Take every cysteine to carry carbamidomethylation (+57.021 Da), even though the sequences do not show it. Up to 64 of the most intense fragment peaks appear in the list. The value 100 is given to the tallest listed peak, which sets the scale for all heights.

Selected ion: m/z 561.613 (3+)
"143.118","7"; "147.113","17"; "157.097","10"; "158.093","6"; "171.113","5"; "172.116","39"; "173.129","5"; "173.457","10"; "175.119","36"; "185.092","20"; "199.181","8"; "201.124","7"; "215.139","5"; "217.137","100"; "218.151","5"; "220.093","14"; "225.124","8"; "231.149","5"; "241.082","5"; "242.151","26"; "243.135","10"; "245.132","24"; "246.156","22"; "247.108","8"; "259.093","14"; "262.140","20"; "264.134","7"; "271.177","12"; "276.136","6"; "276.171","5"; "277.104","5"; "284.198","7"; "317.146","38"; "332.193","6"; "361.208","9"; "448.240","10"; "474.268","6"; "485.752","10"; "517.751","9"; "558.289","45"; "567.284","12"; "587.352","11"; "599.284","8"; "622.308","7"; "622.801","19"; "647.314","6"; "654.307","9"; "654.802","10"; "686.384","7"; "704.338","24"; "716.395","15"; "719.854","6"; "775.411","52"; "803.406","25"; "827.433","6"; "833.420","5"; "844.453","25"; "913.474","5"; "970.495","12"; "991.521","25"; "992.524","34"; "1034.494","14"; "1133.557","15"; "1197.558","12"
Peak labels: y1 +K 147.113, y2 +A 218.151, y3 +N 332.193, y5 +PE 558.289, y6 +K 686.384, y7 +M(+15.99) 833.420, y10 +GGS 1034.494, y10²⁺ 517.751, y11 +Y 1197.558, y11²⁺ 599.284, y13²⁺ +IQ 719.854, b2 +MI 245.132, y2-NH3 201.124, y9-CH4SO 913.474, y10-CH4SO 970.495, y10-CH4SO²⁺ 485.752, y11-CH4SO 1133.557, y11-CH4SO²⁺ 567.284, y12-H2O²⁺ 654.307, y12-NH3²⁺ 654.802, a2 217.137
Peptide call: MIIQYGGSM(+15.99)KPENAK
Posterior probability: 99%
Modified residues: oxidation on M9; Chemical formula: C72H119N19O23S2; Monoisotopic mass: 1681.8168 Da; Explained intensity: 35%; Protein: Triosephosphate isomerase (tpiA, Q8RDX7); Taxon: Fusobacterium nucleatum

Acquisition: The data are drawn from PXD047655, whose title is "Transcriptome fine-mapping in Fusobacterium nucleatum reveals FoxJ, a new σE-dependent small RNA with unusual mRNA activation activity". Material from Fusobacterium nucleatum subsp. nucleatum ATCC 23726 was analysed. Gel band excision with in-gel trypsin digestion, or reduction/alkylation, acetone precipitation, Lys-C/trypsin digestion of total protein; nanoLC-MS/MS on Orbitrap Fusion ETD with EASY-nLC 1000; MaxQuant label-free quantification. Recorded for this sample: strain: ATCC 23726; material: cells; genome: NZ_CP028109.1. Digest: trypsin. Spectra were acquired by HCD fragmentation; the instrument was Orbitrap Fusion.